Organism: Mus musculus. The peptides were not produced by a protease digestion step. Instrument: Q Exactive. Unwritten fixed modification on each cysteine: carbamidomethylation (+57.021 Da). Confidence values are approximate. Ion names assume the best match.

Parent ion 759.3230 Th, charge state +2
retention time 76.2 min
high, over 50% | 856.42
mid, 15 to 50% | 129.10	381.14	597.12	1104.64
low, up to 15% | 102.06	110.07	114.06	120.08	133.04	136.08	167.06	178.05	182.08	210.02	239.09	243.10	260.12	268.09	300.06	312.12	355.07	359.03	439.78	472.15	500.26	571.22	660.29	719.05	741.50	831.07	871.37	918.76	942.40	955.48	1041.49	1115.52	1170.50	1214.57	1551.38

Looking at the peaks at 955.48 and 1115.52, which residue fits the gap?
Between the peaks lies a gap of 160.04, matching cysteine (C) with carbamidomethylation, for which the residue mass is 160.03.

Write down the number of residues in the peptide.
The peptide has 12 residues.

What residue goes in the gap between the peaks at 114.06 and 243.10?
A gap of 129.04 fits glutamate (E), residue mass 129.04.

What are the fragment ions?
y4 = 500.26 | y5 = 660.29 | y7 = 856.42 | y8 = 955.48 | y9 = 1115.52 | b1 = 114.06 | b2 = 243.10 | immonium E = 102.06 | immonium C(cam) = 133.04

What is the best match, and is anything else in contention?
[Acetyl]-AECCVPVCPRPM (confidence 0.99)

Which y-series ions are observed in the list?
y4, y5, y7, y8 and y9.

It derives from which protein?
Non-selective voltage-gated ion channel VDAC2 (Vdac2, Q60930), residues 2 to 13.